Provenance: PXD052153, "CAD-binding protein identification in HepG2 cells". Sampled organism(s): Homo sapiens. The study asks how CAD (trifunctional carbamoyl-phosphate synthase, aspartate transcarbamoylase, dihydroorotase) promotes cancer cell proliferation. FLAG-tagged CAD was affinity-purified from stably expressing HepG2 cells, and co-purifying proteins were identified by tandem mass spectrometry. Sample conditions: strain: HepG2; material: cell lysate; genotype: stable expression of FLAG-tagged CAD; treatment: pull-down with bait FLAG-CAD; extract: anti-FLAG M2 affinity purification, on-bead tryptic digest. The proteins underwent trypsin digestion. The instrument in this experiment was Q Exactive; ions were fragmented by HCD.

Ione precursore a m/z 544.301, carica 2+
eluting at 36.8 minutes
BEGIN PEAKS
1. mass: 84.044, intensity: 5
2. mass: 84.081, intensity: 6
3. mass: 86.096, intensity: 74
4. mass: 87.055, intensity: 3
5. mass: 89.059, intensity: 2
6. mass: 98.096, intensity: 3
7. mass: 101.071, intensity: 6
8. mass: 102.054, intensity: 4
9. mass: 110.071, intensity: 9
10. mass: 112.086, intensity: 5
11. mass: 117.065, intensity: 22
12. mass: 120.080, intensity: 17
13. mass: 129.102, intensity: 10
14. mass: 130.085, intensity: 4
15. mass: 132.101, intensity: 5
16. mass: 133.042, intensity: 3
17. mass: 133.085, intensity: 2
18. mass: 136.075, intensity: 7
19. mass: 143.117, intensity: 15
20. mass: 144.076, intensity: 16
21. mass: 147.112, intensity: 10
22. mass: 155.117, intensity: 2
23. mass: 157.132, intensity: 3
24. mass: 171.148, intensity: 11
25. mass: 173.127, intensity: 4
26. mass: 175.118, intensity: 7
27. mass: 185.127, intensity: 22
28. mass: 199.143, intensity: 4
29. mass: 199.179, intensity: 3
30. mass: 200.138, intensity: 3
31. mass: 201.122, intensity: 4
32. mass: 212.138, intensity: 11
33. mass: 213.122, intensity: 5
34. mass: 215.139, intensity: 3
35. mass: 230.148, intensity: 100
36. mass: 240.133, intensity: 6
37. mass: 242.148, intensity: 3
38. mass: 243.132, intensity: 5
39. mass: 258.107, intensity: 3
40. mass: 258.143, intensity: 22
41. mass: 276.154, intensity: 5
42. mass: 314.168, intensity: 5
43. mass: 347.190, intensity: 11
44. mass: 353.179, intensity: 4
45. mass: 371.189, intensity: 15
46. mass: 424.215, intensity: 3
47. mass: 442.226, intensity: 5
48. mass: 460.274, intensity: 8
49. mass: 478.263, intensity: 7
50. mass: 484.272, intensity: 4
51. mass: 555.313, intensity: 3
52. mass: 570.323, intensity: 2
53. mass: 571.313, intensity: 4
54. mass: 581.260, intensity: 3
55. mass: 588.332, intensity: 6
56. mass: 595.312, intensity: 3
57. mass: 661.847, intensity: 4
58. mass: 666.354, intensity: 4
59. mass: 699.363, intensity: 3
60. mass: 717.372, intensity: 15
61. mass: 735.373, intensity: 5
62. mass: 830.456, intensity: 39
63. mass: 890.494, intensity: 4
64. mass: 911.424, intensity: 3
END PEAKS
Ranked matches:
* (cam)-SILEQLAEK (moderate)
Precursor neutral mass: 1086.587 Da
Labelled peaks:
BEGIN PEAKS
1. mass: 84.044, intensity: 5, label: immonium E-H2O
2. mass: 84.081, intensity: 6, label: immonium K-NH3
3. mass: 86.096, intensity: 74, label: immonium L/I
4. mass: 87.055, intensity: 3, label: unknown
5. mass: 89.059, intensity: 2, label: unknown
6. mass: 98.096, intensity: 3, label: unknown
7. mass: 101.071, intensity: 6, label: immonium Q
8. mass: 102.054, intensity: 4, label: immonium E
9. mass: 110.071, intensity: 9, label: unknown
10. mass: 112.086, intensity: 5, label: unknown
11. mass: 117.065, intensity: 22, label: a1+
12. mass: 120.080, intensity: 17, label: unknown
13. mass: 129.102, intensity: 10, label: y1-H2O+
14. mass: 130.085, intensity: 4, label: y1-NH3+
15. mass: 132.101, intensity: 5, label: unknown
16. mass: 133.042, intensity: 3, label: unknown
17. mass: 133.085, intensity: 2, label: unknown
18. mass: 136.075, intensity: 7, label: unknown
19. mass: 143.117, intensity: 15, label: unknown
20. mass: 144.076, intensity: 16, label: unknown
21. mass: 147.112, intensity: 10, label: y1+
22. mass: 155.117, intensity: 2, label: unknown
23. mass: 157.132, intensity: 3, label: int LA-CO
24. mass: 171.148, intensity: 11, label: unknown
25. mass: 173.127, intensity: 4, label: unknown
26. mass: 175.118, intensity: 7, label: unknown
27. mass: 185.127, intensity: 22, label: int LA
28. mass: 199.143, intensity: 4, label: unknown
29. mass: 199.179, intensity: 3, label: unknown
30. mass: 200.138, intensity: 3, label: unknown
31. mass: 201.122, intensity: 4, label: unknown
32. mass: 212.138, intensity: 11, label: unknown
33. mass: 213.122, intensity: 5, label: unknown
34. mass: 215.139, intensity: 3, label: int LE-CO
35. mass: 230.148, intensity: 100, label: a2+
36. mass: 240.133, intensity: 6, label: b2-H2O+
37. mass: 242.148, intensity: 3, label: int QL
38. mass: 243.132, intensity: 5, label: int LE
39. mass: 258.107, intensity: 3, label: int EQ
40. mass: 258.143, intensity: 22, label: b2+
41. mass: 276.154, intensity: 5, label: y2+
42. mass: 314.168, intensity: 5, label: int LAE
43. mass: 347.190, intensity: 11, label: y3+
44. mass: 353.179, intensity: 4, label: int LEQ-H2O
45. mass: 371.189, intensity: 15, label: int LEQ
46. mass: 424.215, intensity: 3, label: unknown
47. mass: 442.226, intensity: 5, label: int EQLA
48. mass: 460.274, intensity: 8, label: y4+
49. mass: 478.263, intensity: 7, label: unknown
50. mass: 484.272, intensity: 4, label: int ILEQ
51. mass: 555.313, intensity: 3, label: unknown
52. mass: 570.323, intensity: 2, label: y5-H2O+
53. mass: 571.313, intensity: 4, label: unknown
54. mass: 581.260, intensity: 3, label: unknown
55. mass: 588.332, intensity: 6, label: y5+
56. mass: 595.312, intensity: 3, label: unknown
57. mass: 661.847, intensity: 4, label: unknown
58. mass: 666.354, intensity: 4, label: unknown
59. mass: 699.363, intensity: 3, label: y6-H2O+
60. mass: 717.372, intensity: 15, label: y6+
61. mass: 735.373, intensity: 5, label: unknown
62. mass: 830.456, intensity: 39, label: y7+
63. mass: 890.494, intensity: 4, label: unknown
64. mass: 911.424, intensity: 3, label: unknown
END PEAKS